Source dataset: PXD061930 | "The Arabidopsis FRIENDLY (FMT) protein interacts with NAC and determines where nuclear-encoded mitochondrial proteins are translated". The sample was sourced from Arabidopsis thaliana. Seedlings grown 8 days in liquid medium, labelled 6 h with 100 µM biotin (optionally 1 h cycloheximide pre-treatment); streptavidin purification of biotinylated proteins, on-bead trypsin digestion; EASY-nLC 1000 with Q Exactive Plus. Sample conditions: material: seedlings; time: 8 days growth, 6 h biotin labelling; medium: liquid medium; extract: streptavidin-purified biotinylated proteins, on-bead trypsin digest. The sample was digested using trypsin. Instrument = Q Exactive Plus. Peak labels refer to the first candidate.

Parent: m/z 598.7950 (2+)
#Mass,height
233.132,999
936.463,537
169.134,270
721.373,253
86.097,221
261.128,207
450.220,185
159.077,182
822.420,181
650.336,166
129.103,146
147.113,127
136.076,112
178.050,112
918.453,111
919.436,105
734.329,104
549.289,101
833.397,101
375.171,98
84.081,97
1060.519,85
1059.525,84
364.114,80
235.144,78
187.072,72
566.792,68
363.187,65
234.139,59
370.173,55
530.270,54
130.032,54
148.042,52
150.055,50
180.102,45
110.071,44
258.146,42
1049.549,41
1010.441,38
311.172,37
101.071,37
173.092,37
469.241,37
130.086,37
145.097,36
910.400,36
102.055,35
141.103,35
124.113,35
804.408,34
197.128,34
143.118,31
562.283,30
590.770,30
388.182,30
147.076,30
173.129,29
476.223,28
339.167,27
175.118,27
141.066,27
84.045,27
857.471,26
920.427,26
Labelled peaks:
m/z 147.113: y1 +K
m/z 363.187: y3 +SE
m/z 450.220: y4 +S
m/z 549.289: y5 +V
m/z 650.336: y6 +T
m/z 721.373: y7 +A
m/z 822.420: y8 +T
m/z 936.463: y9 +N
m/z 1049.549: y10 +I
m/z 261.128: b2 +M(+15.99)I
m/z 375.171: b3 +N
m/z 476.223: b4 +T
m/z 129.103: y1-H2O
m/z 130.086: y1-NH3
m/z 258.146: y2-H2O
m/z 804.408: y8-H2O
m/z 918.453: y9-H2O
m/z 919.436: y9-NH3
m/z 197.128: b2-CH4SO
m/z 311.172: b3-CH4SO
m/z 233.132: a2
m/z 145.097: int. TA-CO
m/z 173.092: int. TA
m/z 388.182: int. NTAT
m/z 84.045: imm(E-H2O)
m/z 84.081: imm(K-NH3)
m/z 86.097: imm(L/I)
m/z 102.055: imm(E)
Ranking:
1. M(+15.99)INTATVSSEK - confident, 99%
Modified residues: oxidation on M1 | Calculated monoisotopic mass: 1195.5755 Da | Cleavages seen: 9 of 10 | Precursor neutral mass: 1195.575 Da